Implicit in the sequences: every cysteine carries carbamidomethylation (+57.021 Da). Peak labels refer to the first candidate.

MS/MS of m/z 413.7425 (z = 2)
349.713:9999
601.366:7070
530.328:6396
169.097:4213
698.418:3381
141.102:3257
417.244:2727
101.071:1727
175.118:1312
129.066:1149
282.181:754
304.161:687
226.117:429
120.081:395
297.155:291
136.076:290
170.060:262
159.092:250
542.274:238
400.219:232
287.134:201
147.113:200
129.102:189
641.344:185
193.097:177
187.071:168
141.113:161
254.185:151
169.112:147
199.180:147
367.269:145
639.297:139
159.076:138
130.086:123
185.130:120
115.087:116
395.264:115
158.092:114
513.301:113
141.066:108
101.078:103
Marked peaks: y6²⁺ 349.71, y5 601.37, y4 530.33, internal-AP 169.10, y6 698.42, internal-AP-CO 141.10, y3 417.24, a2 101.07, y1 175.12, b2 129.07, internal-PAI 282.18, y2 304.16, b3 226.12, b4 297.16, y3-NH3 400.22, y2-NH3 287.13, internal-AI 185.13, internal-PAIL 395.26, y1-NH3 158.09, y4-NH3 513.30
Peptide candidates:
1. GAPAILER	very high, 99%
Mods: none
Molecular formula: C36H63N11O11
Matched intensity: 92%
Precursor neutral mass: 825.470 Da
Stretches of unproven order: G1-A2

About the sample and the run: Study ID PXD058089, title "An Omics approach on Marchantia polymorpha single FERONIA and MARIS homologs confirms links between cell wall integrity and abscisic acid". The sample was taken from Marchantia polymorpha. Sample conditions: run type: fraction series; material: thallus with rhizoids; pooled conditions: Tak-1, Tak-2, Mpfer-1, Mpmri-1; extract: strong cation exchange fractionation; fraction: SCX fraction 7. The digesting enzyme was trypsin. MS2 spectra: HCD, acquired on Q Exactive Plus.